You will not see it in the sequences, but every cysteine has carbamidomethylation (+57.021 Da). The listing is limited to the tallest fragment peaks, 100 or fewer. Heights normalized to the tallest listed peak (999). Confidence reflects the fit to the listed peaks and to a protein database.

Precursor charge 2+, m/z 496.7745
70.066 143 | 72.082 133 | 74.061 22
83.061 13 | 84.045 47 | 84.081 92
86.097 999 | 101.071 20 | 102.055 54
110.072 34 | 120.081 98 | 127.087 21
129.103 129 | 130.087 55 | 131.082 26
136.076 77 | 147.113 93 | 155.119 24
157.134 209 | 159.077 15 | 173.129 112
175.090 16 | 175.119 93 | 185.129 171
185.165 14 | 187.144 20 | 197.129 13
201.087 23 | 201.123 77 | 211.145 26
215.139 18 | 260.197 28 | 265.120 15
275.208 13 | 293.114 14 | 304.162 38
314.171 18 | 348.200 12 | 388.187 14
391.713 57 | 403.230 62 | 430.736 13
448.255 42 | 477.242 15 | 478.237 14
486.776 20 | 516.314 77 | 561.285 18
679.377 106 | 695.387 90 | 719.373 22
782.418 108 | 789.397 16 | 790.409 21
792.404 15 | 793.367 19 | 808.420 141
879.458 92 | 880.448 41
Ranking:
- LAEYLVER (prob. 99%)
PTMs: none; Mass error: +0.6 ppm; Share of listed intensity explained: 59%; Bonds covered: 7 of 7; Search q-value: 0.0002; Stretches of unproven order: none
Fragment matches: immonium V (72.082); immonium E-H2O (84.045); immonium L/I (86.097); immonium E (102.055); immonium Y (136.076); a(2) (157.134); y(1) (175.119); b(2) (185.129); internal AE (201.087); internal EY-CO (265.120); internal EY (293.114); y(2) (304.162); b(3) (314.171); y(3) (403.230); y(4) (516.314); y(5) (679.377); y(6)-H2O (790.409); y(6) (808.420); y(7) (879.458)

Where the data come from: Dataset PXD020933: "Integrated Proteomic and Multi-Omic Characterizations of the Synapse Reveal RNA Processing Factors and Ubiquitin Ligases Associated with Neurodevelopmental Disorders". Species listed for the study: Homo sapiens and Mus musculus. Recorded for this sample: strain: hiPSC-derived induced neurons; material: induced neurons; time: 3 weeks; extract: postsynaptic density fraction. Proteins were cut into peptides with trypsin. Which instrument and fragmentation? Q Exactive and HCD.